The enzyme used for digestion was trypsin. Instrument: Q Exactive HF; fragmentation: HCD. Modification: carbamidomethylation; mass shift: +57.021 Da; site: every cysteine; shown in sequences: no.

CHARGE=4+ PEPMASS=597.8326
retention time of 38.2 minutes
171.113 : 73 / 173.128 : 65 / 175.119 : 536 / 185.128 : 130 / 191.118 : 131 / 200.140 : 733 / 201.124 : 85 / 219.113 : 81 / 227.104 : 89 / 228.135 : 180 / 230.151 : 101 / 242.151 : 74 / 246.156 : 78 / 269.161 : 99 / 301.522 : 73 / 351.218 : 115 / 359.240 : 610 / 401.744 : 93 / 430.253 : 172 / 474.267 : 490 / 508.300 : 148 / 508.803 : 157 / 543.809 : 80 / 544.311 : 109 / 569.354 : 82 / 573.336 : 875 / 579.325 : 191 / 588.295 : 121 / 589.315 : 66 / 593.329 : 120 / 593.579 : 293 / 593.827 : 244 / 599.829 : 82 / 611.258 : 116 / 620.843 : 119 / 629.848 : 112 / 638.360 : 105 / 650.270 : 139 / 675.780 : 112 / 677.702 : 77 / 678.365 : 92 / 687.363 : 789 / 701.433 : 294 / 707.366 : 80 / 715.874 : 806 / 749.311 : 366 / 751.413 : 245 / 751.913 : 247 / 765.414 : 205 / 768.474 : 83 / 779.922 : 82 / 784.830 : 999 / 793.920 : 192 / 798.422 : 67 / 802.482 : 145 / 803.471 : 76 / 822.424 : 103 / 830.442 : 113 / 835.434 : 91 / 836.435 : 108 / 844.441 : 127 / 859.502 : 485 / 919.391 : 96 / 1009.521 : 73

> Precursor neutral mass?
2387.301 Da, calculated as (m/z − 1.00728) × 4.

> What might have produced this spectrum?
RYERPLLASATDGVGTKVDIAR [high, 99%]

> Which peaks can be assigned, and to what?
y1 = 175.12 | y2 = 246.16 | y3 = 359.24 | y4 = 474.27 | y5 = 573.34 | y6 = 701.43 | y6(2+) = 351.22 | y7 = 802.48 | y7(2+) = 401.74 | y8 = 859.50 | y8(2+) = 430.25 | y10(2+) = 508.30 | b9(2+) = 543.81 | b10(2+) = 579.33 | b11(2+) = 629.85 | b12(2+) = 687.36 | b13(2+) = 715.87 | b14(2+) = 765.41 | b15(2+) = 793.92 | b16(2+) = 844.44 | b4-17 = 588.30 | b6-17 = 798.42 | b11-18(2+) = 620.84 | b12-18(2+) = 678.37 | b13-17(2+) = 707.37 | b16-18(2+) = 835.43 | prec-18(4+) = 593.33 | prec-17(4+) = 593.58 | internal-LA = 185.13 | internal-TK = 230.15 | y10(2+) M+1 = 508.80 | prec-17(4+) M+1 = 593.83

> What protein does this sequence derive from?
Phosphoribosylformylglycinamidine cyclo-ligase (purM, A0ABY6I8B9), residues 67 to 88.

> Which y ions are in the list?
y1, y2, y3, y4, y5, y6, y7, y8 and y10.

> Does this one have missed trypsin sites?
2 left uncut: after R1 and K17.

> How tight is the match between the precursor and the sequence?
Taking 597.8303 as the calculated m/z, the error equals +3.8 ppm.